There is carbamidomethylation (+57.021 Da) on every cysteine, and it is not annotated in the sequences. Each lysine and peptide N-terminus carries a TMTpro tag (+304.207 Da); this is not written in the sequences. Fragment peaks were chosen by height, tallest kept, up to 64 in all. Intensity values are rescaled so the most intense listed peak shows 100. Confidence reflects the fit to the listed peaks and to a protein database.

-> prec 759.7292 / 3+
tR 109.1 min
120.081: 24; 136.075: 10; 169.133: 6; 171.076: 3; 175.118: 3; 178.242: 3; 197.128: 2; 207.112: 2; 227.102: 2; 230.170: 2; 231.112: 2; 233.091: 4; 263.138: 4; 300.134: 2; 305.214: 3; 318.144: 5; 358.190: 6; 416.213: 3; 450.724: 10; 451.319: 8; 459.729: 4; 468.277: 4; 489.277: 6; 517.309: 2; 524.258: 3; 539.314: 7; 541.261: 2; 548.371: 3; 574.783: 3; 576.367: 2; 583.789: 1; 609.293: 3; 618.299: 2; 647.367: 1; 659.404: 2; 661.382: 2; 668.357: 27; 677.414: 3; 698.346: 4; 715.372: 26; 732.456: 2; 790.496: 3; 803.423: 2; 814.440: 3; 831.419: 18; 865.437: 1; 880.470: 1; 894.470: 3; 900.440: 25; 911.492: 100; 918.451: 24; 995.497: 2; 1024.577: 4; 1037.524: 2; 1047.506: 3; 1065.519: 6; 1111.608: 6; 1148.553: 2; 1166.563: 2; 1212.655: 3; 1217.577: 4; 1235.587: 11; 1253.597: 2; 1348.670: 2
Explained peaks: 175.118 y1, 489.277 y4, 715.372 y6, 358.190 y6++, 814.440 y7, 911.492 y8, 1024.577 y9, 1111.608 y10, 1212.655 y11, 468.277 b1, 539.314 b2, 668.357 b3, 831.419 b4, 918.451 b5, 1065.519 b6, 1166.563 b7, 1253.597 b8, 698.346 y6-NH3, 894.470 y8-NH3, 900.440 b5-H2O, 1047.506 b6-H2O, 1148.553 b7-H2O, 1235.587 b8-H2O, 1348.670 b9-H2O, 803.423 a4, 1037.524 a6, 169.133 int(PV-CO), 197.128 int(PV), 227.102 int(PE), 541.261 int(PESNL), 120.081 F immonium, 136.075 Y immonium, 305.214 cleaved tag
Peptide: YAEYSFTSLPVPESNLR - 0.99
PTMs: only the fixed ones | Formula: C98[13C]7H158N22[15N]2O32 | Monoisotopic mass: 2276.1650 Da | Mass error: +0.4 ppm | Matched intensity: 79% | Protein: Telomere-associated protein RIF1 (RIF1, Q5UIP0) | Observed mass: 2276.166 Da

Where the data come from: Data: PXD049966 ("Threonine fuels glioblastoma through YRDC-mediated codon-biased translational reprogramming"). The analysed material came from Homo sapiens. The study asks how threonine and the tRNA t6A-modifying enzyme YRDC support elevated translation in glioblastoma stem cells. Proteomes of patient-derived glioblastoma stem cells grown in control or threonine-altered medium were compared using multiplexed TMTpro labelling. Experimental condition: strain: GSC456; material: glioblastoma stem cells; health: glioblastoma; fraction: 04. Digest: trypsin. Spectra were recorded on Orbitrap Fusion Lumos using HCD fragmentation.